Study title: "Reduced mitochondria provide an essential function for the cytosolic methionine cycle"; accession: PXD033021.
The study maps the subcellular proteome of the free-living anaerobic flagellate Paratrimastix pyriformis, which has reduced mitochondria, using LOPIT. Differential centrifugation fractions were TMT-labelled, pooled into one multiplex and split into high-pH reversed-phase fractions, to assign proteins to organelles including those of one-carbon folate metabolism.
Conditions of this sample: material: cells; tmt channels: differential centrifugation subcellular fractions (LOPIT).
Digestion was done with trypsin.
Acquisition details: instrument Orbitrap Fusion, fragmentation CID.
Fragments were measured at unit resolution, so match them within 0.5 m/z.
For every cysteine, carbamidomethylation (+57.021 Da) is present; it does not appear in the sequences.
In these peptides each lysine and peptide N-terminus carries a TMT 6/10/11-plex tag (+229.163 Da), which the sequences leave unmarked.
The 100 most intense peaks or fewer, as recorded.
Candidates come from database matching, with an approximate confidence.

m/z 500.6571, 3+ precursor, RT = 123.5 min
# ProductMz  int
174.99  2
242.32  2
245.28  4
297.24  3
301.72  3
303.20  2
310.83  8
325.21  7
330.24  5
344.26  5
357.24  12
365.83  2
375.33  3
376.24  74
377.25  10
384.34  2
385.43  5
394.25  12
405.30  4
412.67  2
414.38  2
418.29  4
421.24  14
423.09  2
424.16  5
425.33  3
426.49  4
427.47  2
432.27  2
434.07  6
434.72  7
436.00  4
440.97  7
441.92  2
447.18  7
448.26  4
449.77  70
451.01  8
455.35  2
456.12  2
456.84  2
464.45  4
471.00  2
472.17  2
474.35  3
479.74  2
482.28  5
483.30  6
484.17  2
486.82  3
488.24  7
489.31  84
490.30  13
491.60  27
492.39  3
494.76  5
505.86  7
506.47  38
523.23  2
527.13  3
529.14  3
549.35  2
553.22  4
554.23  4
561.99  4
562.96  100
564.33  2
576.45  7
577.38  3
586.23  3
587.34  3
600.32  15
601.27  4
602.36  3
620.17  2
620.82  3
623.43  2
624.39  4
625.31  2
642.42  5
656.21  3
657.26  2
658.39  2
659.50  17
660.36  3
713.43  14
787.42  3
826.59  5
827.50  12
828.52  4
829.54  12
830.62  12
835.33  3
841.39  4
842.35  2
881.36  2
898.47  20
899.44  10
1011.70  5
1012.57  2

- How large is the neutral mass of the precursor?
  Multiplying (m/z − 1.00728) by 3 gives a neutral mass of 1498.949 Da.

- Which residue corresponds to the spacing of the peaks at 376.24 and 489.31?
  Gap of 113.07 observed, consistent with residue mass 113.08 for leucine or isoleucine (L/I).

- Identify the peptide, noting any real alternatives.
  ELGALQGLIK, probability 99%

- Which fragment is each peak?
  376.24: y1, 489.31: y2, 659.50: y4, 787.42: y5, 394.25: y5++, 472.17: b2, 600.32: b4, 713.43: b5, 357.24: b5++, 841.39: b6, 421.24: b6++, 898.47: b7, 449.77: b7++, 506.47: b8++, 562.96: b9++, 642.42: y4-NH3, 377.25: y1 isotope, 490.30: y2 isotope, 601.27: b4 isotope, 660.36: y4 isotope, 842.35: b6 isotope, 899.44: b7 isotope

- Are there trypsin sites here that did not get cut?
  Missed sites: 0.